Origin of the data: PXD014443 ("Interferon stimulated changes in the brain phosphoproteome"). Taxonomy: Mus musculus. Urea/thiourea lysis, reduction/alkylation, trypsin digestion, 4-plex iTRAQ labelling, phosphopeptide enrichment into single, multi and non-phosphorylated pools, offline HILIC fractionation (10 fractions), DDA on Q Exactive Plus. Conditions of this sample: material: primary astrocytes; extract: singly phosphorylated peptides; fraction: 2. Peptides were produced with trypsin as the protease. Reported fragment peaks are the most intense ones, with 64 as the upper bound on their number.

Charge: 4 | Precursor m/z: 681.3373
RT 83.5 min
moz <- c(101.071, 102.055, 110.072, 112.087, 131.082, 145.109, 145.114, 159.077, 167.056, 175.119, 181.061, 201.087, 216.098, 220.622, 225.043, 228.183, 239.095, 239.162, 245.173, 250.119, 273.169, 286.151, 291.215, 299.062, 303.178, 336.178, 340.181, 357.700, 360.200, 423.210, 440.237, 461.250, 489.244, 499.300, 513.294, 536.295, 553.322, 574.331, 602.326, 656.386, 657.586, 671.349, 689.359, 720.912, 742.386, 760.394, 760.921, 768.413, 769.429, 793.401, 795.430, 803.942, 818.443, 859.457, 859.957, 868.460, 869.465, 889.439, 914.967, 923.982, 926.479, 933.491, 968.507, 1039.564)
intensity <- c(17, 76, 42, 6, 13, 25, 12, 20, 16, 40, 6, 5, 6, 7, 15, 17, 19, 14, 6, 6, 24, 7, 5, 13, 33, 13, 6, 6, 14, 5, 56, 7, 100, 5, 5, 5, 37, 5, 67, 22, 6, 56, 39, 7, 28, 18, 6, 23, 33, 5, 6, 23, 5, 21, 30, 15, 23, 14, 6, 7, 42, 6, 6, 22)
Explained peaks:
- y1 +R, 175.119
- y2 +Q, 303.178
- y3 +H, 440.237
- y3++, 220.622
- y4 +L, 553.322
- y6 +SQ, 768.413
- y7 +T, 869.465
- y8 +G, 926.479
- y9 +L, 1039.564
- y10++ +K(itraq4), 656.386
- y11++ +E, 720.912
- y12++ +P, 769.429
- y12+++, 513.294
- b1 +(itraq4)-Q, 273.169
- b2 +S, 360.200
- b3 +E, 489.244
- b4 +L, 602.326
- b5 +S, 689.359
- b6 +A, 760.394
- b7 +E, 889.439
- y2-NH3, 286.151
- y3-NH3, 423.210
- y4-NH3, 536.295
- y12-NH3++, 760.921
- y13-H3PO4++, 803.942
- y14-H3PO4++, 868.460
- y16-H3PO4++, 968.507
- b5-H2O, 671.349
- b6-H2O, 742.386
- b12-H3PO4++, 793.401
- a1, 245.173
- a3, 461.250
- a4, 574.331
- internal-SA-CO, 131.082
- internal-SA, 159.077
- internal-AE, 201.087
- internal-SQ, 216.098
- internal-PEK(itraq4), 499.300
- imm. Q, 101.071
- imm. E, 102.055
- imm. H, 110.072
- imm. R-NH3, 112.087
- tag ion, 145.109
Proposed peptides:
- (itraq4)-QSELSAEES(ph)PEK(itraq4)LGTSQLHQR, high, 99%
Elemental formula: C105[13C]6H185N32[15N]2O43P | Theoretical neutral mass: 2721.3214 Da | Intensity explained: 81% | Backbone bonds with an ion: 18 of 20 | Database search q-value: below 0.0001 | Protein: Coiled-coil domain-containing protein 93 (Ccdc93, Q7TQK5) | Residues: 297-317 | Taxon: Mus musculus | Measured neutral mass: 2721.320 Da | Order taken from the database: E8-S9, S16-Q17